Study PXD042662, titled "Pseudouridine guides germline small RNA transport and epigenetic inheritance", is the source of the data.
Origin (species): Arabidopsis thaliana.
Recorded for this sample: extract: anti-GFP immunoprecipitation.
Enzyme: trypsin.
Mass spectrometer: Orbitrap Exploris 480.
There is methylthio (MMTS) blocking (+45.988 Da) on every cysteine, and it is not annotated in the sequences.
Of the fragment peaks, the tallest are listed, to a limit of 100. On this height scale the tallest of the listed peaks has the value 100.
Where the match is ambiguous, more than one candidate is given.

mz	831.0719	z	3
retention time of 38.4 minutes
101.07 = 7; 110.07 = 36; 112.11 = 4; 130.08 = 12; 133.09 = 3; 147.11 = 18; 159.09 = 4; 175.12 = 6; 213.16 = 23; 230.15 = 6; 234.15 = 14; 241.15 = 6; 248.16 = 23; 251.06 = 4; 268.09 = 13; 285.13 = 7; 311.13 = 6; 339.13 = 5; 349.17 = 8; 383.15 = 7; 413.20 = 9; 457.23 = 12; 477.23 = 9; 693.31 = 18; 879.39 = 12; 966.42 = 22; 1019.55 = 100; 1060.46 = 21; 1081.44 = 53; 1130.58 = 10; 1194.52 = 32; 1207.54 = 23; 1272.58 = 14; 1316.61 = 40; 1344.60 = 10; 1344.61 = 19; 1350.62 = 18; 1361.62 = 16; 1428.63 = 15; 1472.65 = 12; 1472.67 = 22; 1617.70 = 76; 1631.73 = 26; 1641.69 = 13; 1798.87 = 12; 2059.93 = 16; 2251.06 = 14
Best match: [Delta:H(2)C(2)]-TLDTVHHDDFHQPNFTGAAITK - 90%
Theoretical neutral mass: 2490.1928 Da | Bond coverage: 10 of 21 | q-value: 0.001 | Observed mass: 2490.194 Da | Residues whose order the peaks leave open: T1-L2, D3-T4, V5-H6, H7-D9, P13-A18, A19-I20
What each peak is: 101.07 (imm. Q); 110.07 (imm. H); 147.11 (y1); 213.16 (a2); 230.15 (y2-H2O); 241.15 (b2); 248.16 (y2); 285.13 (internal FH); 457.23 (b4); 1019.55 (y10); 1060.46 (b9); 1130.58 (y11-NH3); 1207.54 (b10); 1316.61 (a11); 1344.60 (b11); 1472.65 (b12); 1798.87 (y16); 2059.93 (b18); 2251.06 (y20)